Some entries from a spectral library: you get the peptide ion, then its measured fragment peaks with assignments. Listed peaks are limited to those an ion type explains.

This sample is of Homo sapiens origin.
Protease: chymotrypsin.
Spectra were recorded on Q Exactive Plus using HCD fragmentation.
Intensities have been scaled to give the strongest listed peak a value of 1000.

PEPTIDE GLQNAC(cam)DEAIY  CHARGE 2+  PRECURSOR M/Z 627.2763
101.07[125] <immonium Q>
102.06[85] <immonium E>
136.08[728] <immonium Y>
143.12[114] <a2>
171.11[87] <b2>
182.08[1000] <y1>
243.11[63] <QN internal>
245.07[91] <DE internal>
295.16[150] <y2>
316.11[101] <DEA internal>
405.11[93] <C(cam)DE internal>
467.22[87] <b5-NH3>
476.14[110] <AC(cam)DE internal>
484.25[133] <b5>
888.34[86] <b8>
942.36[137] <b9-NH3>
959.39[146] <b9>
Conf.: 99%

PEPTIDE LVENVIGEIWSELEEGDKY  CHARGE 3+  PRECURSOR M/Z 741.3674
136.08[195] <immonium Y>
159.09[1000] <immonium W>
182.08[319] <y1>
185.16[303] <a2>
213.16[182] <b2>
310.17[254] <y2>
399.22[226] <VIGE internal>
482.22[206] <y4>
555.31[297] <b5>
611.26[260] <y5>
853.39[256] <y7>
854.46[194] <b8>
1069.47[399] <y9>
1255.54[232] <y10>
Conf.: 99%

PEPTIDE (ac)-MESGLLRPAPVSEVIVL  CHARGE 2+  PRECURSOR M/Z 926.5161
102.06[160] <immonium E>
174.06[137] <b1>
199.07[119] <ES-H2O internal>
213.16[289] <y2-H2O>
217.08[229] <ES internal>
231.17[259] <y2>
303.10[168] <b2>
316.15[140] <VSE internal>
365.22[123] <PAPV internal>
390.13[102] <b3>
413.20[164] <PVSE internal>
429.14[252] <b4-H2O>
447.15[301] <b4>
512.27[101] <PVSEV internal>
547.79[171] <b10^2>
560.24[352] <b5>
581.29[183] <PAPVSE internal>
597.32[236] <b11^2>
673.32[182] <b6>
696.35[144] <b13-H2O^2>
829.42[1000] <b7>
997.51[657] <b9>
1193.63[302] <b11>
1280.66[101] <b12>
1409.71[849] <b13>
1480.78[110] <a14>
1508.78[556] <b14>
1621.87[155] <b15>
1622.86[178] <b15 iso1>
Conf.: 99%

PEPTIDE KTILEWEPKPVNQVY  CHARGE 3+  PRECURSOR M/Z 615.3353
101.07[356] <immonium Q>
102.06[268] <immonium E>
136.08[825] <immonium Y>
159.09[285] <immonium W>
182.08[1000] <y1>
263.14[304] <y2-H2O>
311.17[161] <PVN internal>
439.23[167] <PVNQ internal>
585.36[388] <b5>
661.37[221] <b11^2>
664.38[513] <PKPVNQ internal>
718.40[193] <b12^2>
718.90[245] <b12^2 iso1>
771.44[543] <b6>
773.91[194] <b13-NH3^2>
782.43[358] <b13^2>
900.48[549] <b7>
Conf.: 99%